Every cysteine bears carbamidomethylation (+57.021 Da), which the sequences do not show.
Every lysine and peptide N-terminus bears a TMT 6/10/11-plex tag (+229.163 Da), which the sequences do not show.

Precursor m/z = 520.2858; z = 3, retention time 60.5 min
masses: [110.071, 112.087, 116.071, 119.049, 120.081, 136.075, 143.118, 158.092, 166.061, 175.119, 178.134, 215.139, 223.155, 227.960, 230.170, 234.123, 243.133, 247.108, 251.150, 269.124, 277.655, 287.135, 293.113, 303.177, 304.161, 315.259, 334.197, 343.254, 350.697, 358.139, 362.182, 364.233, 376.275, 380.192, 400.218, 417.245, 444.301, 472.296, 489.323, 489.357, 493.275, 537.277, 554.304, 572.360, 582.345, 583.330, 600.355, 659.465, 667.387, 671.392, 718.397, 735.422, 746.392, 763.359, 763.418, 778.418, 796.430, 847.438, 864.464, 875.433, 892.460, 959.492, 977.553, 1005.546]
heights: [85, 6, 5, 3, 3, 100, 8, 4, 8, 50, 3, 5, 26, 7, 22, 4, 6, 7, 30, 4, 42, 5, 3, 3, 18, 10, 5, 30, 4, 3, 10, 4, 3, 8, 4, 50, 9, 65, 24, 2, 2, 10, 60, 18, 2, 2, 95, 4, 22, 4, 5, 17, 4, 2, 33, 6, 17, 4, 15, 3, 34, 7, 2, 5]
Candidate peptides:
#1 LEQYEIHIER	high, 99%
Elemental formula: C67[13C]4H112N17[15N]O21
Calculated mass: 1557.8354 Da
Precursor mass error: +0.1 ppm
Intensity explained: 90%
Precursor neutral mass: 1557.836 Da
Residues whose order the peaks leave open: none
What each peak is:
immonium Y: 136.08
b3: 600.36
immonium H: 110.07
b2: 472.30
y4: 554.30
y3: 417.25
y1: 175.12
y4++: 277.66
b5: 892.46
b4: 763.42
int IH: 251.15
b1: 343.25
int IH-CO: 223.16
y5: 667.39
cleaved tag: 230.17
y2: 304.16
a3: 572.36
a4: 735.42
y6: 796.43
a5: 864.46
int EIH-H2O: 362.18
a1: 315.26
y4-NH3: 537.28
a2: 444.30
int EIH: 380.19
y7: 959.49
int EI: 243.13
y6-H2O: 778.42
immonium R-NH3: 112.09
int EI-CO: 215.14
y2-NH3: 287.14
y5++: 334.20
b6: 1005.55
b4-NH3: 746.39
y1-NH3: 158.09
int IHI: 364.23
y3-NH3: 400.22
b5-NH3: 875.43
int YE: 293.11
int EIHI: 493.28
b3-NH3: 583.33
a6: 977.55
b3-H2O: 582.35

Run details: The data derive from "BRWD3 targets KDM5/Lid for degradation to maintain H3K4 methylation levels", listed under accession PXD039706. The sample analysed here came from Drosophila melanogaster. Experimental condition: material: embryos; time: 18-24 h after egg laying; extract: anti-HA immunoprecipitation; mixed conditions: BRWD3-HA IP and Oregon-R control IP, 3 replicates each. enzyme=trypsin. Spectra from Orbitrap Fusion, fragmentation method HCD.